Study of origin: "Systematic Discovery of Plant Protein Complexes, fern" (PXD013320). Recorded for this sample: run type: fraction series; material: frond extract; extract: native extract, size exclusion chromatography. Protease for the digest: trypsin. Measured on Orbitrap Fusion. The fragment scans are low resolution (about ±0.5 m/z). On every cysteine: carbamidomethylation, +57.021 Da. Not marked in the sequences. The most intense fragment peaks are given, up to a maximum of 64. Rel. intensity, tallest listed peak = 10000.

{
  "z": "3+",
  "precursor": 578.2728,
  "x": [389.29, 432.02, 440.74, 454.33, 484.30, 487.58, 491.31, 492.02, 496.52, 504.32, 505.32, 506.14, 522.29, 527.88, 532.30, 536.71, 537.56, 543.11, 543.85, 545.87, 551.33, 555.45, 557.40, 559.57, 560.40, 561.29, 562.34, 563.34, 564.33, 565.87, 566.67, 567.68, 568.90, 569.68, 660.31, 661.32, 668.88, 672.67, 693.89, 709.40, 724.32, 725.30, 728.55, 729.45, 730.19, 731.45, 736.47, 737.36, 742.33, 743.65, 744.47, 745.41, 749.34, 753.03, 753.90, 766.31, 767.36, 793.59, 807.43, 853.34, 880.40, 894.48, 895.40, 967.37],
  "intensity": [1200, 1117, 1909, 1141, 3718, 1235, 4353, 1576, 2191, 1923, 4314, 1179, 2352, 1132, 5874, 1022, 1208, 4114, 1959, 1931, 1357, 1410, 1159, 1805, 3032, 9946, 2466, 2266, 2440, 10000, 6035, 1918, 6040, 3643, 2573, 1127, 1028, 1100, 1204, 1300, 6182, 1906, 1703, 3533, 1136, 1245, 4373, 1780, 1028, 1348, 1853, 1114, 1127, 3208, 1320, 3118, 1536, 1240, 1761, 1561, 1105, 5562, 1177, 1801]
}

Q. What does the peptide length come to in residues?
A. 15 residues in total.

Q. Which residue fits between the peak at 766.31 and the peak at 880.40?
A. Here the gap is 114.09, a match for asparagine (N) with its residue mass of 114.04.

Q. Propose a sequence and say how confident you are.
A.
- GQHGWSINEYGDLTR	very high

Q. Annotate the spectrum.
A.
389.29  y3
504.32  y4
561.29  y5
724.32  y6
853.34  y7
967.37  y8
484.30  y8(2+)
766.31  b7
880.40  b8
440.74  b8(2+)
505.32  b9(2+)
672.67  b12(2+)
729.45  b13(2+)
562.34  y5 isotope
725.30  y6 isotope
767.36  b7 isotope

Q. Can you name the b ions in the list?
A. b7, b8, b9, b12 and b13.

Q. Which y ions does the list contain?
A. y3, y4, y5, y6, y7 and y8.

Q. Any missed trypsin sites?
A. Missed cleavages: none.